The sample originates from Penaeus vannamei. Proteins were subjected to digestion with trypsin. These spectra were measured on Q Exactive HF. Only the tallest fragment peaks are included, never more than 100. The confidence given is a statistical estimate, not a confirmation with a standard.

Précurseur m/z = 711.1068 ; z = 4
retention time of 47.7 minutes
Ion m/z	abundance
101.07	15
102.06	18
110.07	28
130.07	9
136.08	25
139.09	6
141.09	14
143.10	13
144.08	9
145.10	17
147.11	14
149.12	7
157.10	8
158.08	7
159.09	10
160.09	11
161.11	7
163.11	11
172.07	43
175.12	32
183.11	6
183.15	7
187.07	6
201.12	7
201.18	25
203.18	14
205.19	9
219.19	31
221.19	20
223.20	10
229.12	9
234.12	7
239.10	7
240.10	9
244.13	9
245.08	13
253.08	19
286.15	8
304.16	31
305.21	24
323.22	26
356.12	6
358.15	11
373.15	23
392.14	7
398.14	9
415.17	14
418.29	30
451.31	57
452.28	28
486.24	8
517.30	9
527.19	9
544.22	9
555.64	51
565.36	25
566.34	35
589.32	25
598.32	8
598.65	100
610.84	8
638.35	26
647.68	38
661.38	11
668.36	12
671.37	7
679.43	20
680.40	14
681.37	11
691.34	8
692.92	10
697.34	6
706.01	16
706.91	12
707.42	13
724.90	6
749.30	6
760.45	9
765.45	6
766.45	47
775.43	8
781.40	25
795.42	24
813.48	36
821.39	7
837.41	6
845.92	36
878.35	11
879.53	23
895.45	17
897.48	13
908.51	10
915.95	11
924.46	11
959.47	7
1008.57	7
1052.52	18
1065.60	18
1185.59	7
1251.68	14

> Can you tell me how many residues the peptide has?
21 residues.

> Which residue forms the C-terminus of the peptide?
The residue is arginine (R).

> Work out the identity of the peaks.
175.12 → y1 +R
304.16 → y2 +E
813.48 → y7
1185.59 → y10 +PC(+57.02)D
781.40 → y13²⁺ +GYR
845.92 → y14²⁺ +E
895.45 → y15²⁺ +V
959.47 → y16²⁺ +Q
452.28 → b1 +(+304.21)-F
565.36 → b2 +L
680.40 → b3 +D
795.42 → b4 +D
924.46 → b5 +E
1052.52 → b6 +Q
286.15 → y2-H2O
837.41 → y14-NH3²⁺
101.07 → Imm-Q
102.06 → Imm-E
136.08 → Imm-Y

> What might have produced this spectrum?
{"(+304.21)-FLDDEQVEGYRPC(+57.02)DPSIVLER": 0.99}

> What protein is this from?
Spectrin beta chain (C7M84_024728, A0A423U089), residues 587 to 607.

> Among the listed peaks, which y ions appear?
y1, y2, y7, y10, y13, y14, y15 and y16.

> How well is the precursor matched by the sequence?
We calculate m/z 711.1062, so the error is +0.8 ppm.

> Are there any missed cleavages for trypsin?
Count: 0.